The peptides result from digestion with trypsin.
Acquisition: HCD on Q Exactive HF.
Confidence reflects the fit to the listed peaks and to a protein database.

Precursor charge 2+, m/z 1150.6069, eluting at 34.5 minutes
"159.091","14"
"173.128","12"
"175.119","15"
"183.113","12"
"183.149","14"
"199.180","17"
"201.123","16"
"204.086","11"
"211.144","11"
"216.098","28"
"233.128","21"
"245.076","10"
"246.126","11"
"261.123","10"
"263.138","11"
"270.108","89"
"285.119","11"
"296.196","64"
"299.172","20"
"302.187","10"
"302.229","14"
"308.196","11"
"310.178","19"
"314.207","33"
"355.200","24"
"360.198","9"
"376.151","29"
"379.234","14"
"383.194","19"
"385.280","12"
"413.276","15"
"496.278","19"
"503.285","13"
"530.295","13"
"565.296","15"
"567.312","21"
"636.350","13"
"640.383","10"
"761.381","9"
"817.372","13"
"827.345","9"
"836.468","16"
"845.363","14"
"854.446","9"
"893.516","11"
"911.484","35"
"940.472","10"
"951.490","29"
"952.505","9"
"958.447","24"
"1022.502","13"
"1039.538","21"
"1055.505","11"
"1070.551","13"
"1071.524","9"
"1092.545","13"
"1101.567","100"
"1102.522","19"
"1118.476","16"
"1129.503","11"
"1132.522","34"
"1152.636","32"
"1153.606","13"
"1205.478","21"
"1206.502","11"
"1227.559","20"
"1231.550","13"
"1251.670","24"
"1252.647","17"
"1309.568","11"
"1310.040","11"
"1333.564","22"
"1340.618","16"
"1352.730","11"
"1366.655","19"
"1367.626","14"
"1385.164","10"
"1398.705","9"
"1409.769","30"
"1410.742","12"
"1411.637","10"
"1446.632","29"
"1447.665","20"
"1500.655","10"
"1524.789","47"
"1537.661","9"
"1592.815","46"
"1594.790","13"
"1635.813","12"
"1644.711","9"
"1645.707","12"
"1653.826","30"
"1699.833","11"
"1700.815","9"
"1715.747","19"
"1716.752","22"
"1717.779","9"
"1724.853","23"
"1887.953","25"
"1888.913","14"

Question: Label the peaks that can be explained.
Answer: y2 +YK 310.178 | y4 +SV 496.278 | y5 +A 567.312 | y8 +STV 854.446 | y9 +G 911.484 | y10 +Q 1039.538 | y11 +L 1152.636 | y12 +V 1251.670 | y13 +T 1352.730 | y14 +G 1409.769 | y15 +N[+0.9840] 1524.789 | y16 +E 1653.826 | y17 +A 1724.853 | y18 +Y 1887.953 | b2 +VT 201.123 | b3 +L 314.207 | b4 +V 413.276 | y10-NH3 1022.502 | y16-H2O 1635.813 | y21-NH3 2+ 1092.545 | b2-H2O 183.113 | b3-H2O 296.196 | a2 173.128 | a4 385.280 | internal LQG 299.172

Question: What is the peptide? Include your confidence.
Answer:
1. VTLVYAEN[+0.9840]GTVLQGSTVASVYK, probability 95%

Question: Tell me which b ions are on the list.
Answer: b2, b3 and b4.

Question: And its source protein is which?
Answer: Paraoxonase (PON1, A0A452QQ23, Ursus americanus), residues 317 to 338.

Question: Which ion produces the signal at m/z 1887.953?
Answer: Assignment for m/z 1887.953: y18, i.e. the last 18 residues (YAENGTVLQGSTVASVYK), charge 1+.